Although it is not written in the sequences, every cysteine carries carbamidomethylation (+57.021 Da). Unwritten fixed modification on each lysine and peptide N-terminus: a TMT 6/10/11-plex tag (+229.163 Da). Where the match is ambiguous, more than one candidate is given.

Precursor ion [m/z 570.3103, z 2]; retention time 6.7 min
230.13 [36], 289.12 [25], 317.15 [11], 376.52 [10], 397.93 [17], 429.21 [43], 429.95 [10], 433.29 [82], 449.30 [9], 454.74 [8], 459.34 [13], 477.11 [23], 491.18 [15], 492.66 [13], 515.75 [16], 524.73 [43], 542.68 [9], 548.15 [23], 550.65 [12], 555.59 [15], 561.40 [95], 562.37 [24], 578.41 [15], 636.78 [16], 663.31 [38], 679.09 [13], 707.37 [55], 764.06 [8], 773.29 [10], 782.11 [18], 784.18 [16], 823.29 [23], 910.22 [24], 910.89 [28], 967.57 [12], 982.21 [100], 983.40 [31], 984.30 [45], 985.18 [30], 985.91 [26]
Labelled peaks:
ion	m/z
y1 +K	376.52
y2 +G	433.29
y6	823.29
b1 +S	317.15
b4 +GM(ox)G	578.41
b5 +E	707.37
a1	289.12
prec-H2O++	561.40
Top candidate: SGM(ox)GEGK, probability 95%
Chemical formula: C41[13C]8H84N10[15N]2O16S
Bond coverage: 4 of 6
Protein match: Gasdermin-D (Gsdmd, Q9D8T2)
Residues: 98-104
Organism: Mus musculus
Precursor neutral mass: 1138.606 Da
Order taken from the database: G2-G4

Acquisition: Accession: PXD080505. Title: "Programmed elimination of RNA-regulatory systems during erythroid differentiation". The study covers Homo sapiens and Mus musculus. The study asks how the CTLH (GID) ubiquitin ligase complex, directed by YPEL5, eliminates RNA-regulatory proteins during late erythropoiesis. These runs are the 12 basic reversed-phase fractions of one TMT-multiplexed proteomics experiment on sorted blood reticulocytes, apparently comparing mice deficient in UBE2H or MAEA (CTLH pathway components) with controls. Sample details: material: sorted blood reticulocytes; method: TMT multiplexed, SPS-MS3 with FAIMS; fraction: BPRP fraction 11. Digestion: trypsin. Peptides were fragmented with CID. The fragment scans are low resolution (about ±0.5 m/z).